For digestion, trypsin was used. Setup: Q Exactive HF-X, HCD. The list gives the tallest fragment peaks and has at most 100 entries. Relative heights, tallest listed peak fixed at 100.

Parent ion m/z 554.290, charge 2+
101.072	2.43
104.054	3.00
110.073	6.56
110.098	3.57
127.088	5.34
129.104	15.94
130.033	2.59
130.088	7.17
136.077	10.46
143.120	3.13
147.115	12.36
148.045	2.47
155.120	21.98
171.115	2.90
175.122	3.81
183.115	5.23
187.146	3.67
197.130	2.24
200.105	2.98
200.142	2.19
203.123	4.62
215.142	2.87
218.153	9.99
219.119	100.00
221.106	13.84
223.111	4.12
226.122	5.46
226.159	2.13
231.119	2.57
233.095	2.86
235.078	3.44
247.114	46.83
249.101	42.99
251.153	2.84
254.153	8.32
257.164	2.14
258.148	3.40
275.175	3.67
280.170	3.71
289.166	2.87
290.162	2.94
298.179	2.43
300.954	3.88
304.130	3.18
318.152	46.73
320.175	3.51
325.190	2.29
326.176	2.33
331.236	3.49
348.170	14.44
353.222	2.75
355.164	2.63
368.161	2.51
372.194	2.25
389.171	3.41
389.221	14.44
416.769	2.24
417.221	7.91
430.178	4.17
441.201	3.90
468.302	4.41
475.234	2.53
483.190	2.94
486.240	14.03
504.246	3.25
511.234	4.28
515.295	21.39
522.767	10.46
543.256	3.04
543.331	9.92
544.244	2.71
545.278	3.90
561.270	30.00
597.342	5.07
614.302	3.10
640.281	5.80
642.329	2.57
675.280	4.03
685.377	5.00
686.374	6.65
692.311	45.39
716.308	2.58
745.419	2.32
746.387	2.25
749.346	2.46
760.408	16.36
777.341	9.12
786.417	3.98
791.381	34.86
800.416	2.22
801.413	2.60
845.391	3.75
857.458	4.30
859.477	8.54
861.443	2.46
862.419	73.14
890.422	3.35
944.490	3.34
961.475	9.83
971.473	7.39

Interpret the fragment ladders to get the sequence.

Neutral precursor mass: 1106.565 Da, from m/z 554.290 at charge 2+.

y ions: C-terminus first, starting mass water plus a proton (19.018):
y1 147.115: +128.097 = K
y2 218.153: +71.038 = A
y3 331.236: +113.083 = L/I
y4 468.302: +137.066 = H
y5 597.342: +129.040 = E
y6 760.408: +163.066 = Y
y7 859.477: +99.069 = V
Final y -> MH+: 248.10 = possibly M(+15.99) + T

b ions in order from the N-terminus, measured from a proton (1.007):
b2 249.101: +248.094 = possibly M(+15.99) + T
b3 348.170: +99.069 = V
b4 511.234: +163.064 = Y
b5 640.281: +129.047 = E
b6 777.341: +137.060 = H
b7 890.422: +113.081 = L/I
Spacing between the final b ion and MH+ minus water: 199.14 = possibly A + K

These singly charged ions give only part of the sequence: {248.094}VYEHLAK. Any L could be I.

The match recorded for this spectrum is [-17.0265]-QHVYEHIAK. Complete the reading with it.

[-17.0265]-QH weighs 248.091, for the gap of 248.094.
Total: 1106.551 Da calculated, 1106.565 Da from the precursor.

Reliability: 99%
Fragment assignments:
ion	m/z
immonium Q	101.072
immonium H	110.073
y1-H2O	129.104
y1-NH3	130.088
immonium Y	136.077
y1	147.115
y2-H2O	200.142
y2	218.153
a2	221.106
b4-H2O²⁺	247.114
b2	249.101
a3	320.175
y3	331.236
b3	348.170
y6-NH3²⁺	372.194
b6²⁺	389.171
internal YEH	430.178
y4	468.302
b4	511.234
precursor-H2O²⁺	545.278
y5	597.342
b5	640.281
a6	749.346
y6	760.408
b6	777.341
y7	859.477
b7	890.422
Probably mixed in: M[+15.9949]VAVMGDNQK (2+, m/z 554.77): y2 275.175, b3 318.152, y3 389.221, b4 417.221, y4 504.246, y5 561.270, y6 692.311, y7 791.381, y8 862.419